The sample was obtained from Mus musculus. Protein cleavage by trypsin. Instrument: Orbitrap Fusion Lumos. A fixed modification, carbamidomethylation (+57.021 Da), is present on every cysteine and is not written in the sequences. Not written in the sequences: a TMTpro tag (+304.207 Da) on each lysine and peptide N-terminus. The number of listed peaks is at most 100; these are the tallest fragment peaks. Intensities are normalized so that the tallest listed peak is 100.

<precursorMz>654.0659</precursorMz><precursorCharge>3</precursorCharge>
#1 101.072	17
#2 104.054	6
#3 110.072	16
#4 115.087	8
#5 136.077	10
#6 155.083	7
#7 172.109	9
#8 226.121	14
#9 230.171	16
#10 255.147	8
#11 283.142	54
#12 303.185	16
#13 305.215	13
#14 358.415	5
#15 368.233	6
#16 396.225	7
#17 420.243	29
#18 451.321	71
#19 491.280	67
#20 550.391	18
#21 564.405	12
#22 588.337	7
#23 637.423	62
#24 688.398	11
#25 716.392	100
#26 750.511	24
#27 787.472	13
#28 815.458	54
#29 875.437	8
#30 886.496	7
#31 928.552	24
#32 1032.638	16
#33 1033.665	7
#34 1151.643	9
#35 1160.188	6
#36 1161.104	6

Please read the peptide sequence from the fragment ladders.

Precursor record: m/z 654.0659 | charge 3+ | neutral mass 1959.176 Da.

Here is the y series, read from the C-terminus and starting from water plus a proton (19.018):
y1 451.321: +432.303 = K(+304.21)
y2 550.391: +99.070 = V
y3 637.423: +87.032 = S
y4 750.511: +113.088 = L/I
y 1032.638: +282.127 = an unassigned stretch
Between the last y ion and the whole peptide (MH+): 927.55 = an unassigned stretch

b series, read from the N-terminus, beginning at a proton (1.007):
b1 420.243: +419.236 = D with the terminal +304.21
b2 491.280: +71.037 = A
b3 588.337: +97.057 = P
b4 716.392: +128.055 = Q
b5 815.458: +99.066 = V
b6 928.552: +113.094 = L/I

Sequence with mass gaps: DAPQVL(282.127 Da)LSVK. L stands for leucine or isoleucine, which have the same mass.

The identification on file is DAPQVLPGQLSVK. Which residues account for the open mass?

PGQ weighs 282.133, for the gap of 282.127.
Calculated mass 1959.165 Da; observed 1959.176 Da.

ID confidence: 99%
Labelled peaks: [(451.321, "y1 +K"), (550.391, "y2 +V"), (637.423, "y3 +S"), (750.511, "y4 +L"), (1032.638, "y7 +PGQ"), (420.243, "b1 +D"), (491.280, "b2 +A"), (588.337, "b3 +P"), (716.392, "b4 +Q"), (815.458, "b5 +V"), (928.552, "b6 +L"), (688.398, "a4"), (787.472, "a5"), (155.083, "int PG"), (226.121, "int PQ"), (283.142, "int PGQ"), (396.225, "int APQV"), (101.072, "imm Q"), (305.215, "tag ion")]